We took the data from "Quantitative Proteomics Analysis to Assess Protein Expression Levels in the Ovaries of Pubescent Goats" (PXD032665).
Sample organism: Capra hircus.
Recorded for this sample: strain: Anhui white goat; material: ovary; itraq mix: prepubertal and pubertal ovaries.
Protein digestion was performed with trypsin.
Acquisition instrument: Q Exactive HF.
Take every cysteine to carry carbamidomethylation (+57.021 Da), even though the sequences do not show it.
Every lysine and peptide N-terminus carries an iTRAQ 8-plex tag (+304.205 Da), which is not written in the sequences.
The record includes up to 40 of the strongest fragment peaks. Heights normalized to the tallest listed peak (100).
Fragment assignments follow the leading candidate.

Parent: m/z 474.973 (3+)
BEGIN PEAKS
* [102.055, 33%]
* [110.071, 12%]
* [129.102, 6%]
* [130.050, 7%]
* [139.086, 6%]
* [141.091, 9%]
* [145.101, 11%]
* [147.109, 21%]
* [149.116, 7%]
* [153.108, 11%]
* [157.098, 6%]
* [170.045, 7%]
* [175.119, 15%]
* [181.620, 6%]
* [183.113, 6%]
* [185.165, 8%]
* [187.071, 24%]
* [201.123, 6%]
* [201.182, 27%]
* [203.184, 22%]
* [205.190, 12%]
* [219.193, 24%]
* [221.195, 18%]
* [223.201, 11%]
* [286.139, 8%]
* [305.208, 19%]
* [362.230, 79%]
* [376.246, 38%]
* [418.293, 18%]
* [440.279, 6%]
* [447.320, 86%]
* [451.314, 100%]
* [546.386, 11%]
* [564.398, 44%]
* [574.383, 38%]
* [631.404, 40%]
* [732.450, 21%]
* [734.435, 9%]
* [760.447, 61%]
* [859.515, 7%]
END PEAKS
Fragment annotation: 451.314 is y1 +K | 564.398 is y2 +I | 362.230 is b1 +G | 574.383 is b3 +LV | 631.404 is b4 +G | 760.447 is b5 +E | 859.515 is b6 +V | 447.320 is a2 | 546.386 is a3 | 732.450 is a5 | 129.102 is internal-VG-28 | 157.098 is internal-VG | 187.071 is internal-GE | 286.139 is internal-VGE | 102.055 is E immonium | 305.208 is intact tag
Rank 1: GLVGEVIK (99%)
Formula: C51[13C]14H115N15[15N]2O17 | Cleavages seen: 6 of 7 | Measured neutral mass: 1421.897 Da | Residues the ladder does not order: L2-V3